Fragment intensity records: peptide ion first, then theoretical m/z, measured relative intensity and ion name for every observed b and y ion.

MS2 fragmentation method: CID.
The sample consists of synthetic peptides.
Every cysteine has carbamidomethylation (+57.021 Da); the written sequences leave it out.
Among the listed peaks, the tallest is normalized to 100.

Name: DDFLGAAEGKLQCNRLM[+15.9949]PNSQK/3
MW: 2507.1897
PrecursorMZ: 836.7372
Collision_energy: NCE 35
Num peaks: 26
362.203 2 y3
378.130 14 b3
491.214 2 b4
548.235 3 b5
573.299 11 y5
619.272 5 b6
632.300 3 y10 2+
690.309 9 b7
696.330 3 y11 2+
720.334 3 y6
752.872 11 y12 2+
760.346 43 b14 2+
816.919 11 y13 2+
819.352 6 b8
845.430 8 y14 2+
909.951 22 y15 2+
945.470 40 y16 2+
968.456 12 b17 2+
980.988 22 y17 2+
1004.468 2 b10
1009.499 100 y18 2+
1066.041 20 y19 2+
1074.004 3 b19 2+
1117.552 6 b11
1139.575 3 y20 2+
1181.549 8 b21 2+

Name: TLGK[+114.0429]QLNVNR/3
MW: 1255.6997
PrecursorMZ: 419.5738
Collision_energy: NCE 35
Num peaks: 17
215.139 17 b2
289.162 5 y2
308.182 5 y5 2+
321.682 5 b5 2+
372.212 2 y6 2+
378.224 7 b6 2+
388.230 8 y3
435.246 2 b7 2+
484.780 3 b8 2+
493.281 1 y7 2+
502.273 11 y4
514.298 2 b4
521.791 100 y8 2+
541.801 2 b9 2+
578.333 4 y9 2+
615.357 9 y5
642.357 1 b5

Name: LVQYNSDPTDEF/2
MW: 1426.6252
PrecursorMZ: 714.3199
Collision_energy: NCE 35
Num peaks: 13
341.218 18 b3
504.282 100 b4
608.256 100 y5
618.325 55 b5
705.357 100 b6
723.283 27 y6
810.315 18 y7
820.384 91 b7
924.358 27 y8
1018.484 9 b9
1087.422 18 y9
1133.511 27 b10
1262.554 36 b11